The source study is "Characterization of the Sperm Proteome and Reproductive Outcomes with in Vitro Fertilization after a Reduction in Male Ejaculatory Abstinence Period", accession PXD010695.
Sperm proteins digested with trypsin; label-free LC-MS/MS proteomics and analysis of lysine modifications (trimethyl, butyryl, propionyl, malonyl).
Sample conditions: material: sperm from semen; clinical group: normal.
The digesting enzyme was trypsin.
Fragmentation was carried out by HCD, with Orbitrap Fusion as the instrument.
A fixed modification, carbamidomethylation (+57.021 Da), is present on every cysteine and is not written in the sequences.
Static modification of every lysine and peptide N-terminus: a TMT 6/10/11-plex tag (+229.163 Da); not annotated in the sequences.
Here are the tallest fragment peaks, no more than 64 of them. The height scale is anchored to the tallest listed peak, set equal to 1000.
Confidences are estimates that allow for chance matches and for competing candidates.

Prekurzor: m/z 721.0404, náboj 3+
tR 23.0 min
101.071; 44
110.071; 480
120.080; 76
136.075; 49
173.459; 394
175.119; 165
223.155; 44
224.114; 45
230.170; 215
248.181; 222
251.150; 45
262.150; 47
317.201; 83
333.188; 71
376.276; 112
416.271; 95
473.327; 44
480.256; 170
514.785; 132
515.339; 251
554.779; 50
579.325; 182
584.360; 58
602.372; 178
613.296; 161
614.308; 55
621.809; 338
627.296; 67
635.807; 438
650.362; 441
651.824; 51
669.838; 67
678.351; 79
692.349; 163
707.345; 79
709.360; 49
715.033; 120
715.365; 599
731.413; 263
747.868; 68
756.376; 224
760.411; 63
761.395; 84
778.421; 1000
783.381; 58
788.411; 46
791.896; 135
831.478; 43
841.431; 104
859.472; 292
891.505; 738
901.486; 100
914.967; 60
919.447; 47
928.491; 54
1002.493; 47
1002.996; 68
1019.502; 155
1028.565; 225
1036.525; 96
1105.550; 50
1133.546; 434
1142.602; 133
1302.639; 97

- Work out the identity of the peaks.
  [(175.119, "y1"), (262.150, "y2"), (333.188, "y3"), (480.256, "y4"), (579.325, "y5"), (650.362, "y6"), (778.421, "y7"), (891.505, "y8"), (1028.565, "y9"), (514.785, "y9++"), (1142.602, "y10"), (1302.639, "y11"), (651.824, "y11++"), (317.201, "b1"), (416.271, "b2"), (515.339, "b3"), (602.372, "b4"), (731.413, "b5"), (859.472, "b6"), (1019.502, "b7"), (1133.546, "b8"), (635.807, "b9++"), (692.349, "b10++"), (756.376, "b11++"), (791.896, "b12++"), (841.431, "b13++"), (914.967, "b14++"), (760.411, "y7-H2O"), (761.395, "y7-NH3"), (707.345, "y12-NH3++"), (584.360, "b4-H2O"), (627.296, "b9-NH3++"), (747.868, "b11-NH3++"), (783.381, "b12-NH3++"), (831.478, "a6"), (1105.550, "a8"), (715.033, "parent-H2O+++"), (715.365, "parent-NH3+++"), (223.155, "internal HL-CO"), (251.150, "internal HL"), (101.071, "Q immonium"), (110.071, "H immonium"), (120.080, "F immonium"), (230.170, "intact tag")]

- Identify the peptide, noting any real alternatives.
  - SVVSEQCNHLQAVFASR (very high, 99%)